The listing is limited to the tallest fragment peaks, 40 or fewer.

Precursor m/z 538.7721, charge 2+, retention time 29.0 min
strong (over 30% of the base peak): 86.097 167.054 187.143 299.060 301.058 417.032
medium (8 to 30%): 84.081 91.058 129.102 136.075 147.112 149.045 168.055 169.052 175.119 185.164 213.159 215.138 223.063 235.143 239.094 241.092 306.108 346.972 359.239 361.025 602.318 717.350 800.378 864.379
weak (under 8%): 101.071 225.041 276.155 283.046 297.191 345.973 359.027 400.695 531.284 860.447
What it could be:
- LVM[+15.9949]DAGDIAR: 99%
Modifications: oxidation on M3; Chemical formula: C44H77N13O16S; Mass error: -3.3 ppm; Protein match: Bifunctional protein PyrR (pyrR, A0A0K2GFJ4); Position in protein: 14-23; Observed mass: 1075.530 Da
Peak annotations: imm. L/I 86.097, y1 175.119, a2 185.164, b2 213.159, y3 359.239, y5 531.284, y6 602.318, y7 717.350, y8 864.379

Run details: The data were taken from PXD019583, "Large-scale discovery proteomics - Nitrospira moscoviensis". Material from Nitrospira moscoviensis was analysed. Conditions of this sample: run type: fraction series; strain: M-1; genome: NZ_CP011801.1; material: cells; medium: NOB mineral salts medium with nitrite; setting: membrane bioreactor, steady state; extract: soluble protein fraction, high pH reversed-phase fractionated; fraction: high pH fraction 2. The proteins had been digested by trypsin. Acquired on Q Exactive.